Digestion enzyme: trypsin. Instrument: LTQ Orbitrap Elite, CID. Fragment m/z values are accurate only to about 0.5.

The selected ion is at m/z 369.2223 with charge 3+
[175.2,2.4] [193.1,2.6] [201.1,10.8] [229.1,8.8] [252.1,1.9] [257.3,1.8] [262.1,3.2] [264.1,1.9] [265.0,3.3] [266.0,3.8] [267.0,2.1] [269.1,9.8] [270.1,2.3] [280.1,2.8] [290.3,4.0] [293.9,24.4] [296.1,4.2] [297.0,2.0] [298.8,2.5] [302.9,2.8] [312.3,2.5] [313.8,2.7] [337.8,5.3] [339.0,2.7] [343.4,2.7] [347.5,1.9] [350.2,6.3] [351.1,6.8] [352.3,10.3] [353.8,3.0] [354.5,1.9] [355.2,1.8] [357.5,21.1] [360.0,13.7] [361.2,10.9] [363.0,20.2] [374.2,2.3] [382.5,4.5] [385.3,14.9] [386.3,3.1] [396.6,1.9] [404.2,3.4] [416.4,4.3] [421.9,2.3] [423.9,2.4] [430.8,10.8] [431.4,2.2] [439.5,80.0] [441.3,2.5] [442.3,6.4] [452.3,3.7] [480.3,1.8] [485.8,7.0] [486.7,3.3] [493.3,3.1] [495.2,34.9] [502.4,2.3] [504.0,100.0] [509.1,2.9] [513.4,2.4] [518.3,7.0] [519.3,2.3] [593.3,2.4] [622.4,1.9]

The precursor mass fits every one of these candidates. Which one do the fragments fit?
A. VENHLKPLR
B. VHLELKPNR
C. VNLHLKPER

Pick A, VENHLKPLR.

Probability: 0.99
Annotated peaks: 175.2: y1 | 385.3: y3 | 513.4: y4 | 439.5: y7 2+ | 504.0: y8 2+ | 229.1: b2 | 593.3: b5 | 352.3: b6-H2O 2+ | 201.1: a2 | 386.3: y3 isotope